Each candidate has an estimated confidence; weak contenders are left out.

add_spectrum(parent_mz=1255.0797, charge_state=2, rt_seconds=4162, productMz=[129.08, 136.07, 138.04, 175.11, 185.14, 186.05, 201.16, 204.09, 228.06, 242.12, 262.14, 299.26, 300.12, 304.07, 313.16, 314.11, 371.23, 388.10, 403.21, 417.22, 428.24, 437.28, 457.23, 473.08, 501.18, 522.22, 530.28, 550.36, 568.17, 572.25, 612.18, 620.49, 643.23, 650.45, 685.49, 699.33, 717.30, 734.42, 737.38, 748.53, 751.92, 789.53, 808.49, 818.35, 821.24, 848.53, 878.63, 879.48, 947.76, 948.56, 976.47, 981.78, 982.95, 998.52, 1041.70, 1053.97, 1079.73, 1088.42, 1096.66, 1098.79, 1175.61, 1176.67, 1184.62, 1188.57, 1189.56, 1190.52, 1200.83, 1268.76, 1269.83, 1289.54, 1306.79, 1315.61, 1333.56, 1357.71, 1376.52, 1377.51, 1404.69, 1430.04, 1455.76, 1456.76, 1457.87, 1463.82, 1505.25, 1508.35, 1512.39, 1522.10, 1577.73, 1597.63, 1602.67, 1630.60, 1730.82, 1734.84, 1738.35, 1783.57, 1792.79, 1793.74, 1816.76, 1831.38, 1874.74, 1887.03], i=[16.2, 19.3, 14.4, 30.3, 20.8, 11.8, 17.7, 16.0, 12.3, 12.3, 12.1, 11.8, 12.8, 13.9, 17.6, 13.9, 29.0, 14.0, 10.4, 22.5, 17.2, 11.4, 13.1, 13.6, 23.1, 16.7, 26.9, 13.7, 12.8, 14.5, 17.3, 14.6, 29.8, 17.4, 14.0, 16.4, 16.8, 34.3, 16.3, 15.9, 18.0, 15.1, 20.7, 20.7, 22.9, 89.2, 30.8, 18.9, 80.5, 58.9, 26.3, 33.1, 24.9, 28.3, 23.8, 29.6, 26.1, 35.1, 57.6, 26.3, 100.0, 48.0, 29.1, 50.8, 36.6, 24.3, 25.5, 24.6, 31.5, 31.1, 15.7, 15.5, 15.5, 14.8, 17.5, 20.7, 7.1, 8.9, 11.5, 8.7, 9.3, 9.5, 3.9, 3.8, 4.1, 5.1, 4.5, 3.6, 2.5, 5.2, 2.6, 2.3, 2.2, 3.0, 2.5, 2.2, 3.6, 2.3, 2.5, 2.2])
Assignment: TTDPSQSSQNSSNPMVNGFLLER - 0.99
Molecular formula: C103H165N31O40S
Monoisotopic mass: 2508.1551 Da
Precursor error: -4.1 ppm
Source protein: Granule associated Rac and RHOG effector 1 (Garre1, Q8C5X1)
Organism: Mus musculus
Precursor neutral mass: 2508.145 Da
Fragment assignments: y1 or a2 175.11, b2-18 185.14, b3-18 300.12, y2 304.07, y3 417.22, y4 530.28, b6-18 612.18, b7-18 699.33, b7 717.30, y6 734.42, y14(2+) 789.53, y7 848.53, y20(2+) 1096.66, y10 1175.61, y10 13C 1176.67, y11 1289.54, y13 1463.82, y14 1577.73, y16 1792.79, y16 13C 1793.74

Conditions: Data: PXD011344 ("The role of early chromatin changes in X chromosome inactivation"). The biological material was derived from Mus musculus. The sample: strain: TX1072 female embryonic stem cell line or derived clone; material: embryonic stem cell nuclear extract; extract: anti-FLAG immunoprecipitation, on-bead digest. Peptides were produced with trypsin as the protease. The fragmentation method was HCD, and the measurements were made on Orbitrap Fusion. Fragment tolerance: 0.5 m/z.